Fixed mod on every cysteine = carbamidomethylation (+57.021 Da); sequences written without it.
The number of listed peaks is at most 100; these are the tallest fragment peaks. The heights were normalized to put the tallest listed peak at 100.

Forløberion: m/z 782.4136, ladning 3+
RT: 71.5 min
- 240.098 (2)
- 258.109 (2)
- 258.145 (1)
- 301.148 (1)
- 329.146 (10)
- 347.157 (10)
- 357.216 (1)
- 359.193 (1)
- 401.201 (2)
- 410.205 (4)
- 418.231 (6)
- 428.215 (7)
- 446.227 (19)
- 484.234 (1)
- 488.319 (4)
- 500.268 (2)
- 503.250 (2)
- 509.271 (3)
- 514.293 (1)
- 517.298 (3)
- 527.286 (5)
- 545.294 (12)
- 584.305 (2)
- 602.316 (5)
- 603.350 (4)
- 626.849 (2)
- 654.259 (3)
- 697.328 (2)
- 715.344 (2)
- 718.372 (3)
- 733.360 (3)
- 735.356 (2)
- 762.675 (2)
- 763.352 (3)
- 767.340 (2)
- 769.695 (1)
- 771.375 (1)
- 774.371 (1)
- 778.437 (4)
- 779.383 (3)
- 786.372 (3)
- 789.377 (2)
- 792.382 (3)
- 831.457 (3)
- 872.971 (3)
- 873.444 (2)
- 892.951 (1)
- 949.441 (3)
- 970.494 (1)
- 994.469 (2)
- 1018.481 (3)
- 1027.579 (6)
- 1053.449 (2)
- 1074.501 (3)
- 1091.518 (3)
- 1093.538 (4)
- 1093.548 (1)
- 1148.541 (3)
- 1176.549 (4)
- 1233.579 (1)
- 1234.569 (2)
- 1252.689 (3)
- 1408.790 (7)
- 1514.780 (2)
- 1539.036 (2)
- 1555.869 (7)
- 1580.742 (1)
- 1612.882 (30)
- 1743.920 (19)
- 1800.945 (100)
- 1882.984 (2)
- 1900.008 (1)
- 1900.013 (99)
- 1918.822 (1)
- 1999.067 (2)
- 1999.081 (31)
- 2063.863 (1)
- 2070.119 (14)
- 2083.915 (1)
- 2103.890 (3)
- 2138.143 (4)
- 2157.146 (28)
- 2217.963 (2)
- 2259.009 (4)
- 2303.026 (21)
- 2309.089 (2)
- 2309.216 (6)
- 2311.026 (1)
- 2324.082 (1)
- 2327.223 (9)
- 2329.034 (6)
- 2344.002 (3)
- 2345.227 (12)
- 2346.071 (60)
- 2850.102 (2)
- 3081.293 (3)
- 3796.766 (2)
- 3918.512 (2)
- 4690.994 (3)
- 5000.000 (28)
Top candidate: STAAVVGM[Oxidation]GFRPQPLIDDSLVR (prob. 90%)
Modified residues: oxidation on M8; Elemental formula: C102H169N29O32S; Calculated mass: 2344.2209 Da; Matched intensity: 15%; Measured neutral mass: 2344.219 Da
Identified fragments: 1612.882 y14; 2157.146 y20; 2345.227 p; 1555.869 y13; 1408.790 y12; 1027.579 y9; 778.437 y13++; 733.360 b8; 1252.689 y11; 626.849 y11++; 873.444 b10-CH4SO; 715.344 b8-H2O; 1093.548 b11; 514.293 y9++

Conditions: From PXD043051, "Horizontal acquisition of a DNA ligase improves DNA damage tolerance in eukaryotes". Taxonomy: Adineta vaga. Experimental condition: material: whole animal soluble protein extract. The protease here was trypsin. Data acquired on timsTOF Pro.